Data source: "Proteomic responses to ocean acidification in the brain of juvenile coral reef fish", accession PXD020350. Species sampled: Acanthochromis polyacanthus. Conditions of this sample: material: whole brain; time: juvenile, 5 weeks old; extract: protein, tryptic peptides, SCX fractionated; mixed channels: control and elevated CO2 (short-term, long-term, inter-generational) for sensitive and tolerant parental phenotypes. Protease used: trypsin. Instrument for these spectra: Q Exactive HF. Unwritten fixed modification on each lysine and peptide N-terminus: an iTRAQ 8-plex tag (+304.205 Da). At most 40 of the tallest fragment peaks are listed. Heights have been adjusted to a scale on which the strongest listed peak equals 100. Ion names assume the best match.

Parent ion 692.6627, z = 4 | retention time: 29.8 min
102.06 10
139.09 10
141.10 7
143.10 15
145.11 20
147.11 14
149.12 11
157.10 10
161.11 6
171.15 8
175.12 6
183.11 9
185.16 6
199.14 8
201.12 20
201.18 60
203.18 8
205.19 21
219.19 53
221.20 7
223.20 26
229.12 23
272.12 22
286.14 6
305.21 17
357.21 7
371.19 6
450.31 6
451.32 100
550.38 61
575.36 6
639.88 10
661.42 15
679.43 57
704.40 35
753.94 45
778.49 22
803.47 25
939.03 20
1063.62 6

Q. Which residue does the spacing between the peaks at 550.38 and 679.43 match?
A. gap=129.05; residue=glutamate (E); residue mass=129.04

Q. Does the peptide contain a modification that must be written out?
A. No.

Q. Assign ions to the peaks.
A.
y1	451.32
y2	550.38
y3	679.43
y4	778.49
b5 2+	575.36
b6 2+	639.88
b7 2+	704.40
b8 2+	753.94
b9 2+	803.47
b12 2+	939.03
y3-H2O	661.42
internal VG	157.10
internal VV-CO	171.15
internal VV	199.14
internal EV-CO	201.12
internal EV	229.12
internal VGD	272.12
internal GDL	286.14
internal VVGD	371.19
imm(E)	102.06
intact tag	305.21

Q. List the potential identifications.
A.
1) KNINAEEVVVGDLVEVK | 99%